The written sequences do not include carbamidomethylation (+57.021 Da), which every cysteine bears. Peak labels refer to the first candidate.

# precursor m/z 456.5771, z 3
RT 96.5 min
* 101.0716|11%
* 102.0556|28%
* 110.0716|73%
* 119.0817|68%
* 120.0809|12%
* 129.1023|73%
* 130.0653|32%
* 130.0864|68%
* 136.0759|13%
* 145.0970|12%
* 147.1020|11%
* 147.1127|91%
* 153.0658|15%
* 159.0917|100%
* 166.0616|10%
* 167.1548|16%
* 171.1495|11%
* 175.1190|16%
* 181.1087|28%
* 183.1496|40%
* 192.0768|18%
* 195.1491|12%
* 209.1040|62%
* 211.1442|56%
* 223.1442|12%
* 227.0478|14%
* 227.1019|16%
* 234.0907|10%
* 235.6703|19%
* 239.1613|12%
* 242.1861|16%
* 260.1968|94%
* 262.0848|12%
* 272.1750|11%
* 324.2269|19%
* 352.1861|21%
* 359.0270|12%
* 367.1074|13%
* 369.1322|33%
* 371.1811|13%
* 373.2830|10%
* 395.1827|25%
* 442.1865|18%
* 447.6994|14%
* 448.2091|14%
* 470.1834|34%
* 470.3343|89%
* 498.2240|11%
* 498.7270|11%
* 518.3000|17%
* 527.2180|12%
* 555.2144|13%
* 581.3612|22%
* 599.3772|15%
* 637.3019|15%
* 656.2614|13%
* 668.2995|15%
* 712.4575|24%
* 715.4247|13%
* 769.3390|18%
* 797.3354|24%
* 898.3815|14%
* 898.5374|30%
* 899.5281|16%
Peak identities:
147.1127	y1
260.1968	y2
373.2830	y3
470.3343	y4
235.6703	y4++
599.3772	y5
712.4575	y6
898.5374	y7
518.3000	y8++
262.0848	b2
470.1834	b4
656.2614	b5
769.3390	b6
898.3815	b7
498.2240	b8++
129.1023	y1-H2O
130.0864	y1-NH3
242.1861	y2-H2O
581.3612	y5-H2O
234.0907	a2
442.1865	a4
181.1087	internal-AH-CO
183.1496	internal-PI-CO
209.1040	internal-AH
211.1442	internal-PI
227.1019	internal-EP
324.2269	internal-PIL
369.1322	internal-CAH
395.1827	internal-AHW
555.2144	internal-CAHW
102.0556	immonium E
110.0716	immonium H
159.0917	immonium W
498.7270	b8++ iso1
Top hit: TCAHWLEPILK, probability 0.99
Calculated mass: 1366.7067 Da | Explained intensity: 71% | Backbone bonds with an ion: 9 of 10 | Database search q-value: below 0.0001 | Measured neutral mass: 1366.709 Da | Residues the ladder does not order: T1-C2

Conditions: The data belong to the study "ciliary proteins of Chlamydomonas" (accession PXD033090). The sample analysed here came from Chlamydomonas reinhardtii. Recorded for this sample: strain: 21gr (CC-1690, mt+); genotype: wild type; material: cilia. Peptides were generated by digestion with trypsin. Mass spectrometer Q Exactive HF, fragmentation HCD.